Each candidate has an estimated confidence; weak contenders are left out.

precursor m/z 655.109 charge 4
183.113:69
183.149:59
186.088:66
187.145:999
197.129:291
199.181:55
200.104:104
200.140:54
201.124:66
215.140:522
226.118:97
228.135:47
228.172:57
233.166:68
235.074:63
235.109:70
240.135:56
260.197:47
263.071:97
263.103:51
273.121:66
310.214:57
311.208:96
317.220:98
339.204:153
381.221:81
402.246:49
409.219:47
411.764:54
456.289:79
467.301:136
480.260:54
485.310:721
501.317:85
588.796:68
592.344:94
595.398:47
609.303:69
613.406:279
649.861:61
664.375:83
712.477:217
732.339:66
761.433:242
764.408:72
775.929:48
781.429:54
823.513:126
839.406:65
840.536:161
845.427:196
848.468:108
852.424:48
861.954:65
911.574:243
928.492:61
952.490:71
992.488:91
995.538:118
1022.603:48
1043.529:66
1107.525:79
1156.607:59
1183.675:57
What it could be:
1. LTIN(+0.98)M(+15.99)VDRVLFDSGQAQVKPAGLK - 40%
Observed mass: 2616.407 Da
Peaks accounted for:
  187.145 a2
  485.310 y5
  215.140 b2
  197.129 b2-H2O
  613.406 y6
  911.574 y9
  712.477 y7
  845.427 b15-NH3(2+)
  840.536 y8
  339.204 int PAGL
  823.513 y8-NH3
  200.104 int QA
  317.220 y3
  263.071 int N(+0.98)M(+15.99)
  226.118 int PAG
  592.344 y12(2+)
  456.289 y9(2+)
  235.109 int FD-CO
  273.121 int SGQ
  186.088 int GQ
  235.074 int N(+0.98)M(+15.99)-CO
  649.861 y13(2+)
  310.214 b3-H2O
  1183.675 y12
  228.172 int VK
  200.140 int QV-CO
  263.103 int FD
  1022.603 y10-NH3
  260.197 y2
  228.135 int QV

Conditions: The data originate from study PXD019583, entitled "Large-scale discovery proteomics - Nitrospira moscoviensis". Species of origin: Nitrospira moscoviensis. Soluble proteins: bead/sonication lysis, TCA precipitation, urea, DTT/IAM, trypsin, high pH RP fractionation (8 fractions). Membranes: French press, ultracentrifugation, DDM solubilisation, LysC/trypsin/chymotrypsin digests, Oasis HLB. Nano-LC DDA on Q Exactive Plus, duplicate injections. The sample: strain: M-1; genome: NZ_CP011801.1; material: cells; medium: NOB mineral salts medium with nitrite; setting: membrane bioreactor, steady state; extract: membrane protein fraction (DDM solubilised). Digestion protease: trypsin.